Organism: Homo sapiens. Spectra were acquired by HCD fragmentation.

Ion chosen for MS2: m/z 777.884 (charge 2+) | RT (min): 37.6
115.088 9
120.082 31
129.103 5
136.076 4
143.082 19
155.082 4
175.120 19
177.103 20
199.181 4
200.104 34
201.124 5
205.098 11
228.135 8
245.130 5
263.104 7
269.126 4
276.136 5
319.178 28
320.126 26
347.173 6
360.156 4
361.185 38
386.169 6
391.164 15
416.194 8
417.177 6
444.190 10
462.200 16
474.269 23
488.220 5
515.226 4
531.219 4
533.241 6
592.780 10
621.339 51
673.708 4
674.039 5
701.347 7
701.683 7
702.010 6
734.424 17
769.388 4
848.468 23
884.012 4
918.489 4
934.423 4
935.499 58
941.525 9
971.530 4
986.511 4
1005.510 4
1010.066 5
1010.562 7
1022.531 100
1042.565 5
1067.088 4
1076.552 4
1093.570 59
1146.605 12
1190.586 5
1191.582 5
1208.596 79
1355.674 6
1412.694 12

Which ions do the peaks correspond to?
175.120 (y1 +R), 361.185 (y3 +GE), 474.269 (y4 +L), 621.339 (y5 +F), 734.424 (y6 +I), 848.468 (y7 +N), 935.499 (y8 +S), 1022.531 (y9 +S), 1093.570 (y10 +A), 1208.596 (y11 +D), 1355.674 (y12 +F), 1412.694 (y13 +G), 143.082 (b2 +AA), 200.104 (b3 +G), 347.173 (b4 +F), 462.200 (b5 +D), 533.241 (b6 +A), 934.423 (b10), 1005.510 (y9-NH3), 1076.552 (y10-NH3), 1190.586 (y11-H2O), 444.190 (b5-H2O), 515.226 (b6-H2O), 115.088 (a2), 319.178 (a4), 177.103 (internal GF-CO), 205.098 (internal GF), 228.135 (internal NI), 263.104 (internal FD), 276.136 (internal AGF), 320.126 (internal GFD), 360.156 (internal ASSN), 391.164 (internal AGFD), 120.082 (F immonium), 1191.582 (y11-H2O 13C)

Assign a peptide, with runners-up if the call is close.
AAGFDASSNIFLGER
How sure: 99%

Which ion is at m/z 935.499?
The signal at m/z 935.499 is annotated y8: the last 8 residues (SNIFLGER), charge 1+.

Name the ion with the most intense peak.
mz=1022.531; ion=y9; description=the last 9 residues (SSNIFLGER), charge 1+